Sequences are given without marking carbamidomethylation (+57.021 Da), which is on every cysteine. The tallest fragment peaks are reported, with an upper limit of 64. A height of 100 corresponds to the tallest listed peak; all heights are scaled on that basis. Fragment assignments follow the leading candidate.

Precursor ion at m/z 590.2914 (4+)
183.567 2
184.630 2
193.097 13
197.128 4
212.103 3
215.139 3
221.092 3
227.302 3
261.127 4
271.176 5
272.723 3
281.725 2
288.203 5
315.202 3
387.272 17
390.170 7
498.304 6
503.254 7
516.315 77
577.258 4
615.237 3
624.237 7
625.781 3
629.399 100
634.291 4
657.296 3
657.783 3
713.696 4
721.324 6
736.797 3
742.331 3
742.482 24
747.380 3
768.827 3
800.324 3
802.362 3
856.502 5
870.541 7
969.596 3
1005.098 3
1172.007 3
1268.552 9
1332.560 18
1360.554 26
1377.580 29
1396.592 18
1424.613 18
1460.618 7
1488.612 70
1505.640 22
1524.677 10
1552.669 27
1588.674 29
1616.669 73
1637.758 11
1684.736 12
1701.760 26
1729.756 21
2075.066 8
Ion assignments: {"y2": 288.203, "y3": 387.272, "y4": 516.315, "y5": 629.399, "y5^2": 315.202, "y6": 742.482, "y7": 870.541, "b2": 221.092, "b12": 1360.554, "b13": 1488.612, "b14": 1616.669, "b15": 1729.756, "y2-17": 271.176, "y4-18": 498.304, "b13-64": 1424.613, "b14-64": 1552.669, "a2": 193.097, "a12": 1332.560, "a13": 1460.618, "a14": 1588.674, "a15": 1701.760, "internal IM(ox)": 261.127}
Best candidate: GYDNQVIM(ox)NASLQQLIEVLR, carrying a calcium ion in place of two protons (+37.947 Da) at an undetermined site, probability 40%
Neutral mass: 2357.136 Da

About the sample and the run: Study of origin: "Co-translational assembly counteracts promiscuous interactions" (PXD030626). The sample under study is from Saccharomyces cerevisiae. Experimental condition: material: affinity pull-down eluate. Cleavage enzyme: trypsin. Spectra were acquired on Orbitrap Fusion Lumos. Fragments with a clear isotope pattern were recalculated as singly charged ions.